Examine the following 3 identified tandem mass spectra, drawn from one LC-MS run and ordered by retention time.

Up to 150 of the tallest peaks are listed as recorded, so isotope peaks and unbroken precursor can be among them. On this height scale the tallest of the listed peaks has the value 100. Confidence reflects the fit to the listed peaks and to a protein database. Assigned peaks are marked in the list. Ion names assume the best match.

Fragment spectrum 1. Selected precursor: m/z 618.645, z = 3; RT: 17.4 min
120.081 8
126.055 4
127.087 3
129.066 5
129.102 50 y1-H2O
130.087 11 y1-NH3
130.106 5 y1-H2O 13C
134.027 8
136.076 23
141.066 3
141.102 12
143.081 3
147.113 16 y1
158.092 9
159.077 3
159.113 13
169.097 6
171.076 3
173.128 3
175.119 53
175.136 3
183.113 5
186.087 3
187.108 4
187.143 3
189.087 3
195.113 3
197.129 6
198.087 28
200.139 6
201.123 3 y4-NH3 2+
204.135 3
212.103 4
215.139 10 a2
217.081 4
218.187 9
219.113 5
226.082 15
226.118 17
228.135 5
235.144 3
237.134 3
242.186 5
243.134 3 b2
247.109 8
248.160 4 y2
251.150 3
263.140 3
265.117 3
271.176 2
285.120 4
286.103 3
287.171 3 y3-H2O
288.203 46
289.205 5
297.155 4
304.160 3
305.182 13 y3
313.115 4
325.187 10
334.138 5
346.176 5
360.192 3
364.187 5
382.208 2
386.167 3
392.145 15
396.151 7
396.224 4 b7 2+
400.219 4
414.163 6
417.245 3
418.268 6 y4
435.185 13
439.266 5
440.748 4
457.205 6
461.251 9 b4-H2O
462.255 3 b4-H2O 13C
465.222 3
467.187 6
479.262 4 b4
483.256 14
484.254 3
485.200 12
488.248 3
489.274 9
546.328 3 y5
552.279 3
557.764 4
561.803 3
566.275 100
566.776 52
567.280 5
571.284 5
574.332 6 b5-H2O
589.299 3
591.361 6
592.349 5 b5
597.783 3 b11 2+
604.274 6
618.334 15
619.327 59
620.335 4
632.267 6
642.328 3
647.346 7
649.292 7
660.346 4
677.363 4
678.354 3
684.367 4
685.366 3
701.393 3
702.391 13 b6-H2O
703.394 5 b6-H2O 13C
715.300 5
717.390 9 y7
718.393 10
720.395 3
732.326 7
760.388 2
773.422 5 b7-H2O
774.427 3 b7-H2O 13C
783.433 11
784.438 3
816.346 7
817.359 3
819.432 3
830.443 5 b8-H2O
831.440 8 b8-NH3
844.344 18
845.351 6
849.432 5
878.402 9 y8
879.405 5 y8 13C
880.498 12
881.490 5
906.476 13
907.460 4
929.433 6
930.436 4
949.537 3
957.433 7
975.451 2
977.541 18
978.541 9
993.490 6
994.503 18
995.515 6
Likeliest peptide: EIVHIQAGQC[+58.0055]GNQIGTK
ID confidence: fairly high
Alternative assignments: none

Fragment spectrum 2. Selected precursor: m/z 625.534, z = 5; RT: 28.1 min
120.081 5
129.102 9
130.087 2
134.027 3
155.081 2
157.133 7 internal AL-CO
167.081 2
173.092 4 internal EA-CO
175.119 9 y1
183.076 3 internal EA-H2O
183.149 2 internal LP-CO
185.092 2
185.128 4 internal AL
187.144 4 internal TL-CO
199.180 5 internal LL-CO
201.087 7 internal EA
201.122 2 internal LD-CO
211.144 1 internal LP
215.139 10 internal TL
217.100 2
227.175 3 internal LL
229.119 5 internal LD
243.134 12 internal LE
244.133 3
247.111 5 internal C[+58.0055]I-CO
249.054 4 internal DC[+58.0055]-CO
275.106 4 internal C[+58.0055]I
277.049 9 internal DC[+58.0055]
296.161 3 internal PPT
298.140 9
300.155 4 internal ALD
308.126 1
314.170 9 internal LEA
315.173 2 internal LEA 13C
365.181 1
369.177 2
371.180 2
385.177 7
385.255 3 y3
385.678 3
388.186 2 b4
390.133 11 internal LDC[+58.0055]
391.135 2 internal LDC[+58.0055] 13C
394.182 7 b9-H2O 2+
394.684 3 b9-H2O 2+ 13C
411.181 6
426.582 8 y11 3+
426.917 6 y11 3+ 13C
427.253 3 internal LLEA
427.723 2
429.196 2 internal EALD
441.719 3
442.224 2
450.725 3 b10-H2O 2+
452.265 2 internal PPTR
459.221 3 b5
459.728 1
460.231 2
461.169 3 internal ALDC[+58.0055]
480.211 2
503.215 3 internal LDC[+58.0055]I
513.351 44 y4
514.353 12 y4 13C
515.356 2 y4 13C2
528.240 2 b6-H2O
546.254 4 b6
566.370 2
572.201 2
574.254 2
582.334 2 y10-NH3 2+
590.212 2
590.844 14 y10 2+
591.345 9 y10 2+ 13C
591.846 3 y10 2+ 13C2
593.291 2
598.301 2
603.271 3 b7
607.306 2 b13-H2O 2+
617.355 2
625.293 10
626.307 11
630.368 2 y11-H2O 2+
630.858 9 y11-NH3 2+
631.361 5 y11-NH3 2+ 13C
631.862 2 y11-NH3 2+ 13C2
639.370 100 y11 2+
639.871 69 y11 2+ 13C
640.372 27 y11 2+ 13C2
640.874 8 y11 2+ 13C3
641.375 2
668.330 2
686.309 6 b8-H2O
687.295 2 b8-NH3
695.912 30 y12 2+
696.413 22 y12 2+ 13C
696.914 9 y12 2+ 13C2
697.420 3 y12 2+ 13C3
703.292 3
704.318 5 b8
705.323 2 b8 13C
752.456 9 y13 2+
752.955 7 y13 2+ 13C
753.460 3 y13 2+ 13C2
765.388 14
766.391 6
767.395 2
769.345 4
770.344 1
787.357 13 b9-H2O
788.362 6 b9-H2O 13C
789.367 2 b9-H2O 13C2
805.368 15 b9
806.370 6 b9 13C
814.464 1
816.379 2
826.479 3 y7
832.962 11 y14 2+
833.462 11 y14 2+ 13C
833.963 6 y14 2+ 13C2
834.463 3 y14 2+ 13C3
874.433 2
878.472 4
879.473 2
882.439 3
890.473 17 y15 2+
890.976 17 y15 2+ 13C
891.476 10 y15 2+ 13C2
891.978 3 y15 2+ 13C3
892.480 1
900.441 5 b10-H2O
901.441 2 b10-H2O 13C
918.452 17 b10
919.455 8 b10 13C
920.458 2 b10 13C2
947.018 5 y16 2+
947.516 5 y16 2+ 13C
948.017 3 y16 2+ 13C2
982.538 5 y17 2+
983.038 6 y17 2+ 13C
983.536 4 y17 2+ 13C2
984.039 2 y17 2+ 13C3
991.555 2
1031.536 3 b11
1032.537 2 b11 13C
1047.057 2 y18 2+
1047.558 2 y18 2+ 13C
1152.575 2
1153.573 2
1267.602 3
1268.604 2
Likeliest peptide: KDGSASGTTLLEALDC[+58.0055]ILPPTRPTDKPLR
ID confidence: fairly high
Alternative assignments: none

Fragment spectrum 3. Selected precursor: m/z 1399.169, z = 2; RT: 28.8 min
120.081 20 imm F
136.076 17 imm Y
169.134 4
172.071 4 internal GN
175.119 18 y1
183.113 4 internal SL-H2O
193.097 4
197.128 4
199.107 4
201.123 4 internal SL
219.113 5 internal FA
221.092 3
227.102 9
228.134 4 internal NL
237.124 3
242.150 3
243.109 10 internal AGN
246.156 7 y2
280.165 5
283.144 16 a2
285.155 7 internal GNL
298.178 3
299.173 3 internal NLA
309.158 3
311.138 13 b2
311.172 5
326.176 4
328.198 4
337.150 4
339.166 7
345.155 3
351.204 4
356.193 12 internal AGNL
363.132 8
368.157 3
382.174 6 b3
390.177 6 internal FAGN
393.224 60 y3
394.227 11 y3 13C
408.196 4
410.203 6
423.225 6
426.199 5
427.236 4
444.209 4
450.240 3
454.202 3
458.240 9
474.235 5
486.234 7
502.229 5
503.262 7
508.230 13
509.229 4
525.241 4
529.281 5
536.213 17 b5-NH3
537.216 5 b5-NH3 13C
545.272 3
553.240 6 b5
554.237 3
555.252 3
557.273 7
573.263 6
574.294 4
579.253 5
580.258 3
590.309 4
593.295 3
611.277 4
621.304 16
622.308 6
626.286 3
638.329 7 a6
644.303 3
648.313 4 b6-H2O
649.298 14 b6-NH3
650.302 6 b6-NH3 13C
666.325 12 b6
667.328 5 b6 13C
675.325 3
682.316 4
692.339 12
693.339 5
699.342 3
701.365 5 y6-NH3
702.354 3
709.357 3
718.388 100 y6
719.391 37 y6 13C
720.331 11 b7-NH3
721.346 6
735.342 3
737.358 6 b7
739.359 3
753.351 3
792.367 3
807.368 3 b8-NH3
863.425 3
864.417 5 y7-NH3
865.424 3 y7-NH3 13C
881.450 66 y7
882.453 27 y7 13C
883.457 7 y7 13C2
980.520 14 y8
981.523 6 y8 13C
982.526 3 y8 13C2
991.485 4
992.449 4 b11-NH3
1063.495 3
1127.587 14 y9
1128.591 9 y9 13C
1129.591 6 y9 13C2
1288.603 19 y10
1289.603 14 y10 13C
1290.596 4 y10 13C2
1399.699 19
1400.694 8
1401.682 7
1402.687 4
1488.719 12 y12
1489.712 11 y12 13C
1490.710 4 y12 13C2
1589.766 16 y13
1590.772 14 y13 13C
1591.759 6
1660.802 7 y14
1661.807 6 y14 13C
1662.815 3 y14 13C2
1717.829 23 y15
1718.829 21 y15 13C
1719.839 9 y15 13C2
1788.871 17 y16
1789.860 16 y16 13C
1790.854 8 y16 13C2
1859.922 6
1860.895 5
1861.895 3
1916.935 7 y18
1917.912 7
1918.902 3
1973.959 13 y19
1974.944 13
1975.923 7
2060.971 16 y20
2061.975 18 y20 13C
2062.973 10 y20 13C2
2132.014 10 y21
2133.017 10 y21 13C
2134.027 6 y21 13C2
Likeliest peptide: YFAGNLASGGAAGATSLC[+58.0055]FVYPLDFAR
ID confidence: fairly high
Alternative assignments: none

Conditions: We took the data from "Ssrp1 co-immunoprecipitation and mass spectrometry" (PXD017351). Sample organism: Mus musculus. Conditions of this sample: strain: E14 embryonic stem cells; material: cells; treatment: control: 3HA tag only (empty pCAG-3HA); extract: anti-HA immunoprecipitation. Proteolysis: trypsin. The instrument was Q Exactive, and the fragmentation method was HCD.